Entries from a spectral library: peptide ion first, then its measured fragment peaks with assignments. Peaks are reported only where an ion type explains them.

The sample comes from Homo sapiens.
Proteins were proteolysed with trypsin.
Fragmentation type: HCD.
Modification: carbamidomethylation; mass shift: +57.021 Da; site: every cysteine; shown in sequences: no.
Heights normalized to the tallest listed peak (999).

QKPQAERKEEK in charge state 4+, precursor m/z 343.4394
101.071 32 a(1)
102.055 48 Imm-E
129.102 999 y(1)-H2O
130.086 112 y(1)-NH3
147.112 122 y(1)
198.124 30 internal PQ-CO
226.118 70 internal PQ
239.150 38 b(2)-H2O
240.134 258 b(2)-NH3
258.144 94 y(2)-H2O
276.155 59 y(2)
337.186 34 b(3)-NH3
338.936 32 prec-H2O⁴⁺
339.186 78 prec-NH3⁴⁺
339.434 43 prec-NH3⁴⁺ 13C
354.216 34 b(3)
372.198 76 y(9)³⁺
387.186 25 y(3)-H2O
408.882 32 b(10)³⁺
409.722 37 y(6)²⁺
436.234 45 y(7)-H2O²⁺
436.724 31 y(7)-NH3²⁺
445.240 114 y(7)²⁺
500.262 39 y(8)-H2O²⁺
500.756 145 y(8)-NH3²⁺
509.269 37 y(8)²⁺
548.792 34 y(9)-H2O²⁺
549.289 44 y(9)-H2O²⁺ 13C
557.795 147 y(9)²⁺
889.469 45 y(7)
Assignment confidence: 99%

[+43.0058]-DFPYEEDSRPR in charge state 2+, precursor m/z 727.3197
112.087 65 Imm-R-NH3
120.081 999 Imm-F
136.076 140 Imm-Y
157.108 36 y(1)-H2O
159.040 52 b(1)
175.119 243 y(1)
233.129 353 internal PY-CO
255.144 52 y(2)-NH3
261.123 153 internal PY
272.172 407 y(2)
306.109 72 b(2)
315.670 40 y(5)²⁺
380.191 35 y(6)²⁺
390.164 141 internal PYE
428.275 36 y(3)
444.714 39 y(7)²⁺
498.278 188 y(4)-NH3
515.305 352 y(4)
526.243 56 y(8)²⁺
566.258 207 y(9)-NH3²⁺
574.771 537 y(9)²⁺
575.272 548 y(9)²⁺ 13C
630.331 47 y(5)
639.297 49 y(10)-H2O²⁺
648.305 465 y(10)²⁺
718.807 208 prec-NH3²⁺
719.307 214 prec-NH3²⁺ 13C
742.346 57 y(6)-NH3
870.407 53 y(7)-H2O
871.388 190 y(7)-NH3
1034.448 137 y(8)-NH3
1051.473 73 y(8)
1131.507 39 y(9)-NH3
1132.506 51 y(9)-NH3 13C
Assignment confidence: 99%